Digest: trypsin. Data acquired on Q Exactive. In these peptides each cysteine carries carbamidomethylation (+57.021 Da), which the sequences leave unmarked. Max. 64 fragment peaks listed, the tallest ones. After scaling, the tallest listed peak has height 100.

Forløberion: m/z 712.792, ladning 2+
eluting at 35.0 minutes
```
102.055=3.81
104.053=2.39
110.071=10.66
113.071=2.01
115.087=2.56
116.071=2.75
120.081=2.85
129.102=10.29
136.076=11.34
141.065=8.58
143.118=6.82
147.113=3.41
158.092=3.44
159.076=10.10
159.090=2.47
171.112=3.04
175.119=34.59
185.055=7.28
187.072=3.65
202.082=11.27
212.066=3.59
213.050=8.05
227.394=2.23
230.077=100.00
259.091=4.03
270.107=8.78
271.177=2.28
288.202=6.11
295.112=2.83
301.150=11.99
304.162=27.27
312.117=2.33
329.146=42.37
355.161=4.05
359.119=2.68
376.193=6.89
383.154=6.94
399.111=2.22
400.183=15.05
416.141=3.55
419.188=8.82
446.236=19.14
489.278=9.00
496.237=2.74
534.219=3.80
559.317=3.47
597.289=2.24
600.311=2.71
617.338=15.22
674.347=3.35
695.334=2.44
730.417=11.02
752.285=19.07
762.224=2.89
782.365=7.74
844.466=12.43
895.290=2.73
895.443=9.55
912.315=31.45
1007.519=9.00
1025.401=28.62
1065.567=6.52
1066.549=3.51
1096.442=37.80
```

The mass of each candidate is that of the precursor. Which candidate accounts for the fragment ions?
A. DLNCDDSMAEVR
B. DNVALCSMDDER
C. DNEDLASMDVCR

B
b and y ions matched: 1 for A, 11 for B and 3 for C.

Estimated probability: 99%
Assigned peaks:
102.055 immonium E
104.053 immonium M
143.118 internal VA-CO
158.092 y(1)-NH3+
171.112 internal VA
175.119 y(1)+
202.082 a(2)+
212.066 b(2)-H2O+
213.050 b(2)-NH3+
230.077 b(2)+
301.150 a(3)+
304.162 y(2)+
312.117 b(3)-NH3+
329.146 b(3)+
383.154 b(4)-NH3+
400.183 b(4)+
419.188 y(3)+
496.237 b(5)-NH3+
534.219 y(4)+
752.285 y(6)+
895.290 y(7)-NH3+
912.315 y(7)+
1025.401 y(8)+
1096.442 y(9)+